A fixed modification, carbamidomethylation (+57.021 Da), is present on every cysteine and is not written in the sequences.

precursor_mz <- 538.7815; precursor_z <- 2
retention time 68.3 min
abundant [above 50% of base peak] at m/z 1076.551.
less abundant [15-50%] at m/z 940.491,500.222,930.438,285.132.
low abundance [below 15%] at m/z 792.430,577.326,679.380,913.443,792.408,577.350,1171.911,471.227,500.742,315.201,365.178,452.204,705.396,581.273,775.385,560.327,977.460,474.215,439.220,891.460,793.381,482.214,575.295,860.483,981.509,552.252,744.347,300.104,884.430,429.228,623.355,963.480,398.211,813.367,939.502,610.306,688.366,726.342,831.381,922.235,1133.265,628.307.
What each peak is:
| m/z | ion |
|---|---|
| 285.132 | b2 |
| 315.201 | y3-H2O |
| 482.214 | b4-H2O |
| 500.222 | b4 |
| 577.326 | y5 |
| 688.366 | y6-NH3 |
| 705.396 | y6 |
| 726.342 | b6-H2O |
| 744.347 | b6 |
| 775.385 | y7-NH3 |
| 792.430 | y7 |
| 813.367 | b7-H2O |
| 831.381 | b7 |
| 930.438 | b8 |
| 939.502 | y8 |
| 1076.551 | prec |
Hits:
1) HFSQPFSVK | confident
Modifications: none; Formula: C51H73N13O13; Theoretical neutral mass: 1075.5451 Da; Share of listed intensity explained: 51%; Backbone bonds with an ion: 7 of 8; Measured neutral mass: 1075.548 Da

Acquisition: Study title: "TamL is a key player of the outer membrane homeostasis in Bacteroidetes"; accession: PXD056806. Organism of origin: Flavobacterium johnsoniae. The sample: medium: CYE medium. Cleaved with trypsin. What were the spectra measured on? timsTOF Pro.